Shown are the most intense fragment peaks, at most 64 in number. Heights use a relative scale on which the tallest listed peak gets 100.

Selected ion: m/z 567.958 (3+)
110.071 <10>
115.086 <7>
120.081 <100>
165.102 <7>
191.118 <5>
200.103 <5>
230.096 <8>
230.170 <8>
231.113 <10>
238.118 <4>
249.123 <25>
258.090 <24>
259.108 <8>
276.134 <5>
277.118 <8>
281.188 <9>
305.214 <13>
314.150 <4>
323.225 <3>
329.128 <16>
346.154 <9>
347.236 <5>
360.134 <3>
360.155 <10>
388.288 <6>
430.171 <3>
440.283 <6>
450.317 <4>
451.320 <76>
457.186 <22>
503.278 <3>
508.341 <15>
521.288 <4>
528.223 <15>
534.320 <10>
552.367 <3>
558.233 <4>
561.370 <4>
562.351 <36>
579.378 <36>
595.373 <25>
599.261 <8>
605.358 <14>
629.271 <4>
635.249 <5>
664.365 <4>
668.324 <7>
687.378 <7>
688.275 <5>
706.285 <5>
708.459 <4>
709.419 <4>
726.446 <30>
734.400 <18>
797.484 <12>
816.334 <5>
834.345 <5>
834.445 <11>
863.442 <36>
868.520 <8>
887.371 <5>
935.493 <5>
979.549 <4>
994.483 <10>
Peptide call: EFTPC[Carbamidomethyl]AQAAFQK[TMTpro]
Confidence: very high, 99%
Calculated mass: 1700.8517 Da
Explained intensity: 64%
Ions assigned:
immonium F	120.081
int AQ	200.103
int PC[Carbamidomethyl]-CO	230.096
a2	249.123
int PC[Carbamidomethyl]	258.090
b2-H2O	259.108
int FQ	276.134
b2	277.118
intact tag	305.214
int PC[Carbamidomethyl]A	329.128
int C[Carbamidomethyl]AQ	360.134
b3-H2O	360.155
y1	451.320
int PC[Carbamidomethyl]AQ	457.186
int PC[Carbamidomethyl]AQA	528.223
y2-H2O	561.370
y2-NH3	562.351
y2	579.378
int PC[Carbamidomethyl]AQAA	599.261
b5	635.249
b6-H2O	688.275
b6	706.285
y3-NH3	709.419
y3	726.446
y4	797.484
b7-H2O	816.334
b7	834.345
y5	868.520
b8-H2O	887.371
y6-NH3	979.549

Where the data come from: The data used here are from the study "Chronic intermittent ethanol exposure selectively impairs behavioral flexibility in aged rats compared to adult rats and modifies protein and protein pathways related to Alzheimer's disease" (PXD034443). This sample is of Rattus norvegicus origin. Sample conditions: material: hippocampus; time: young adult (8 weeks old at start); tmt mix: ethanol gavage and water gavage rats; fraction: 22. Proteins were proteolysed with trypsin. What were the spectra measured on? Q Exactive HF.